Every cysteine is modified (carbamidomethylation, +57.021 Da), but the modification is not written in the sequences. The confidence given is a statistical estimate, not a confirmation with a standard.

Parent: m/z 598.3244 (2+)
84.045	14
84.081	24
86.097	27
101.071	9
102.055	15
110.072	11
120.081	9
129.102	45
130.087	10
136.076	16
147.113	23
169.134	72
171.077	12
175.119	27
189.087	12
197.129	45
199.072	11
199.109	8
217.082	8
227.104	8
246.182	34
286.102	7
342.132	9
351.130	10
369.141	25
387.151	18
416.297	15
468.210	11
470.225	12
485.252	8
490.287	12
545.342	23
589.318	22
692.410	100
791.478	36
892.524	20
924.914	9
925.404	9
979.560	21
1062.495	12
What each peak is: y1 = 175.119, y3 = 416.297, y4 = 545.342, y5 = 692.410, y6 = 791.478, y7 = 892.524, y8 = 979.560, y8++ = 490.287, b2 = 217.082, b2-H2O = 199.072, b3-H2O = 286.102, b4-H2O = 387.151, a1 = 102.055, a2 = 189.087, precursor-H2O++ = 589.318, immonium E-H2O = 84.045, immonium K-NH3 = 84.081, immonium L/I = 86.097, immonium F = 120.081
Interpretation: ESSTVFELKR (almost certain)
Modified residues: none
Cleavages seen: 7 of 9
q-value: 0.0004
From protein: Elongin-B (ELOB, Q15370)
Position in protein: 20-29
Protein's organism: Homo sapiens
Residues the ladder does not order: E1-S2, L8-K9

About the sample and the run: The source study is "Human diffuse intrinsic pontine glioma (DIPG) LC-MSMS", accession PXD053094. Biological source: Homo sapiens. Whole-cell lysates of DIPG cells immunoprecipitated with anti-Flag affinity gel, eluates run on SDS-PAGE, Coomassie-stained bands excised, in-gel digested and analysed by LC-MS/MS on a Q Exactive HF; database search against human UniProt at 1% FDR. Recorded for this sample: material: anti-Flag immunoprecipitate from whole-cell lysate; extract: Flag affinity pull-down, SDS-PAGE gel bands. Digestion protease: trypsin. For these measurements the instrument was Q Exactive HF and fragmentation was done by HCD.